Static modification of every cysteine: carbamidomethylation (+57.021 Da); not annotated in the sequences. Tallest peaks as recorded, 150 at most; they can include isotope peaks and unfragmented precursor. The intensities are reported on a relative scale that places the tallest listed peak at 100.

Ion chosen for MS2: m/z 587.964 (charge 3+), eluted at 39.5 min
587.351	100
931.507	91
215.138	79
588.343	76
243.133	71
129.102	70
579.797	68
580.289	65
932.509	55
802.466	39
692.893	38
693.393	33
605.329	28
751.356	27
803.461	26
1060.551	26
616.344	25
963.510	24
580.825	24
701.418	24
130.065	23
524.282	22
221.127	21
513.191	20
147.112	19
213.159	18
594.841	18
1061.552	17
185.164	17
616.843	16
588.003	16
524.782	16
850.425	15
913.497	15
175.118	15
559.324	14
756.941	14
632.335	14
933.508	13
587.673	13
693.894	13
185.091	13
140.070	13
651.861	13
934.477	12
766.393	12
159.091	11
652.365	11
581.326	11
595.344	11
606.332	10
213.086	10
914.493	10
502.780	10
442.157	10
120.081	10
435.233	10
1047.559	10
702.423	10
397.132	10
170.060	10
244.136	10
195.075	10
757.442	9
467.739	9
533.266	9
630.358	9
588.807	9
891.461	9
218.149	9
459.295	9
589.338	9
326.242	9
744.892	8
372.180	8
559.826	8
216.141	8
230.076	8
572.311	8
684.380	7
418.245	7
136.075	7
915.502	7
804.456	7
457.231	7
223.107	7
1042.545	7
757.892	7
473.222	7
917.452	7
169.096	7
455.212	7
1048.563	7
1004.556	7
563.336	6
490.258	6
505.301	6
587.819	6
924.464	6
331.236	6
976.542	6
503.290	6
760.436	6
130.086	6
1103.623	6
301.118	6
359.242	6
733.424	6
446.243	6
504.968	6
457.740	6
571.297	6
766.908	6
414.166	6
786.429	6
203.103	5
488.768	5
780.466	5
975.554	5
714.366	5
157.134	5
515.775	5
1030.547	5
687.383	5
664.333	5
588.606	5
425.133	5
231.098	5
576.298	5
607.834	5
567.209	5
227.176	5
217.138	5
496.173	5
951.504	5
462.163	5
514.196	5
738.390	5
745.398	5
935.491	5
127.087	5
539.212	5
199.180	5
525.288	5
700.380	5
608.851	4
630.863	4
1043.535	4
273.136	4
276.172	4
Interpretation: no confident match

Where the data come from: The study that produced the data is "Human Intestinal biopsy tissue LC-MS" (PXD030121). Source organism: Homo sapiens. Conditions of this sample: material: colon biopsy tissue; clinical group: severe ulcerative colitis; treatment: none (no infliximab history). The peptides result from digestion with trypsin. MS instrument: Orbitrap Exploris 480 | fragmentation: HCD.